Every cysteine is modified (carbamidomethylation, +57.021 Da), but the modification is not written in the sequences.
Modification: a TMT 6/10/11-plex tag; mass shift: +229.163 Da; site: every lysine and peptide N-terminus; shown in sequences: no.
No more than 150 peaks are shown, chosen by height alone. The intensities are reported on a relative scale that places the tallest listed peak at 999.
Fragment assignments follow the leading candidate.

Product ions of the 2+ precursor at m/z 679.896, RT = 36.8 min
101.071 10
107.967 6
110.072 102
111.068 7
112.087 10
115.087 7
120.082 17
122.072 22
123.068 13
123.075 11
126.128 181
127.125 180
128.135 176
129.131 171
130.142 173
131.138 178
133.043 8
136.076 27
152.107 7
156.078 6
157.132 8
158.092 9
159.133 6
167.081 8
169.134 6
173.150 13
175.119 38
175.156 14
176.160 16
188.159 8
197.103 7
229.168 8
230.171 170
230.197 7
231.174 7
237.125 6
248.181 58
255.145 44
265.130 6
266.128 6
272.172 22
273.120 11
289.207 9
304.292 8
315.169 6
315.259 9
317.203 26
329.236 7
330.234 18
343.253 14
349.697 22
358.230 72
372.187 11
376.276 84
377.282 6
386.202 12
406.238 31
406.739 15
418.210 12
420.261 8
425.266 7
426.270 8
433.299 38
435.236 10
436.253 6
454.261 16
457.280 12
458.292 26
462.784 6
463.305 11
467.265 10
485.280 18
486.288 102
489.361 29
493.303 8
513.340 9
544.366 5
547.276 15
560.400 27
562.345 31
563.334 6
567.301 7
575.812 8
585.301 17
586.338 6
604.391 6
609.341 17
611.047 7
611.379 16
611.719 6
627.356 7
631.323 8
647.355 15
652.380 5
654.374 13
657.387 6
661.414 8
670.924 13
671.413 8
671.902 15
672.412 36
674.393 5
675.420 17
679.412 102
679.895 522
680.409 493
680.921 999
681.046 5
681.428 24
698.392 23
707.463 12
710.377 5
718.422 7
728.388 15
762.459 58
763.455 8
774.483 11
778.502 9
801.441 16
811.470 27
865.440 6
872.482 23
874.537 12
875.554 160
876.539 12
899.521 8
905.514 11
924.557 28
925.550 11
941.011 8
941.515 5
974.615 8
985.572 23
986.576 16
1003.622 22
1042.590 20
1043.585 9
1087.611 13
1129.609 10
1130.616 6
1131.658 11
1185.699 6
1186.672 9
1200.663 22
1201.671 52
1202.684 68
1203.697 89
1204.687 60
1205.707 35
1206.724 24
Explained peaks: 110.072 is immonium H, 112.087 is immonium R-NH3, 126.128 is reporter, 127.125 is reporter, 128.135 is reporter, 129.131 is reporter, 130.142 is reporter, 131.138 is reporter, 136.076 is immonium Y, 158.092 is y1-NH3, 175.119 is y1, 230.171 is cleaved tag, 231.174 is cleaved tag 13C, 255.145 is y2-NH3, 272.172 is y2, 289.207 is a1, 317.203 is b1, 349.697 is b4++, 406.238 is b5++, 406.739 is b5++ 13C, 418.210 is y3-NH3, 426.270 is a2, 435.236 is y3, 436.253 is b2-H2O, 454.261 is b2, 462.784 is b6++, 585.301 is b3, 679.895 is precursor++, 698.392 is b4, 774.483 is y6, 811.470 is b5, 924.557 is b6, 1042.590 is y8, 1043.585 is y8 13C, 1087.611 is b7
Rank 1: SHMLLLYPR
Conf.: 0.99
Next best: none close
PTMs: only the fixed ones
Formula: C60[13C]4H104N15[15N]O14S
Calculated mass: 1357.7743 Da
Matched intensity: 39%
Bonds covered: 8 of 8
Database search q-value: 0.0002
From protein: WD repeat domain 11 (Wdr11, A0A8I6ACB1)
Measured neutral mass: 1357.777 Da
Stretches of unproven order: none

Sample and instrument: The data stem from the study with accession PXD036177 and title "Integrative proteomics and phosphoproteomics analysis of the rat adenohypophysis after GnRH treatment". Source organism: Rattus norvegicus. Sample details: material: adenohypophysis; multiplexed conditions: negative control and GnRH (gonadorelin) treated. enzyme=trypsin. MS instrument: Q Exactive HF | fragmentation: HCD.